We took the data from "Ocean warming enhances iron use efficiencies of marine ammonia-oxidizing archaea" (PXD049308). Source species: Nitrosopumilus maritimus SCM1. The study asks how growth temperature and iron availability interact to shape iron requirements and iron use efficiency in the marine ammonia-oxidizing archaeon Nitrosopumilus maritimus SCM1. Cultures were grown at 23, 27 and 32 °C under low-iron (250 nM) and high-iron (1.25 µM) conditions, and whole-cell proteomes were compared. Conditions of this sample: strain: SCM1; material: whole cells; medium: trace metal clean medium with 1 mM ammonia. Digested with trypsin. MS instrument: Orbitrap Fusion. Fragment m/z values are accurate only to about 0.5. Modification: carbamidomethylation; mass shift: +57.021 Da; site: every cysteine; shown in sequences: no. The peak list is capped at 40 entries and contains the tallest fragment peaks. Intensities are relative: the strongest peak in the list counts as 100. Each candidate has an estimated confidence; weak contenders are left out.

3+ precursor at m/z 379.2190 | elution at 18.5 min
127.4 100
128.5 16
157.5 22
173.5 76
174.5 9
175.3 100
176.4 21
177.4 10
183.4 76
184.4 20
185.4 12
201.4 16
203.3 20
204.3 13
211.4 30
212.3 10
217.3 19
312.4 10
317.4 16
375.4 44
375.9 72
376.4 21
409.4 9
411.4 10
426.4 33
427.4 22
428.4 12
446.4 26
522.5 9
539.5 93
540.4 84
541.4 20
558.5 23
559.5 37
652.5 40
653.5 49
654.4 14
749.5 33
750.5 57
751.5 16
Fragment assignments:
m/z 175.3: y1
m/z 312.4: y2
m/z 426.4: y3
m/z 539.5: y4
m/z 652.5: y5
m/z 749.5: y6
m/z 375.4: y6²⁺
m/z 203.3: b2
m/z 409.4: y3-NH3
m/z 522.5: y4-NH3
Best hit: AMLAPIINHR
Estimated confidence: near certain, 99%
Mass error: +1.7 ppm | Explained intensity: 30% | Cleavages seen: 7 of 9 | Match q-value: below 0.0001 | Protein's organism: Nitrosopumilus maritimus | Observed mass: 1134.635 Da | Residues the ladder does not order: A1-M2, L3-A4